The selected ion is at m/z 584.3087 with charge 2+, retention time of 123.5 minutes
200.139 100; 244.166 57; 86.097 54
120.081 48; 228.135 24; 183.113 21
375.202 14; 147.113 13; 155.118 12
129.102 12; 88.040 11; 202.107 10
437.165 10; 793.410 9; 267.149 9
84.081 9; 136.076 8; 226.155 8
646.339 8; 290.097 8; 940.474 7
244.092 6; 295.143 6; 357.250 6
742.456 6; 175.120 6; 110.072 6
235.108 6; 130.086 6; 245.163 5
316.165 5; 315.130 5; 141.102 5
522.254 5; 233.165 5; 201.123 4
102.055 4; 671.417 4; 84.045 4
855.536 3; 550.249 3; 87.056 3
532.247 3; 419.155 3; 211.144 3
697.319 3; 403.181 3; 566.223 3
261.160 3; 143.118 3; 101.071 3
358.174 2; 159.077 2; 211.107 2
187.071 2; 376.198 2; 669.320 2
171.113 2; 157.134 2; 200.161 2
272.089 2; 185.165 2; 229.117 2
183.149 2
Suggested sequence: NLFFSSDIPK
How sure: 0.99
Calculated monoisotopic mass: 1166.5972 Da
Precursor error: +4.9 ppm
Intensity explained: 75%
From protein: UDP-glucose 6-dehydrogenase (sqv-4, Q19905)
Observed mass: 1166.603 Da
Fragment annotation: 147.113 y1, 244.166 y2, 357.250 y3, 646.339 y6, 793.410 y7, 940.474 y8, 228.135 b2, 375.202 b3, 129.102 y1-H2O, 130.086 y1-NH3, 226.155 y2-H2O, 211.107 b2-NH3, 358.174 b3-NH3, 87.056 a1, 200.139 a2, 183.149 internal IP-CO, 201.123 internal DI-CO, 211.144 internal IP, 229.117 internal DI, 233.165 internal LF-CO, 235.108 internal FS, 261.160 internal LF, 267.149 internal FF-CO, 272.089 internal SSD-H2O, 290.097 internal SSD, 295.143 internal FF, 403.181 internal SSDI, 437.165 internal FSSD, 84.081 immonium K-NH3, 86.097 immonium L/I, 88.040 immonium D, 120.081 immonium F

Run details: Species listed for the study: Caenorhabditis elegans and Homo sapiens. The protein sample was treated with trypsin for digestion. Instrument: Q Exactive HF, HCD.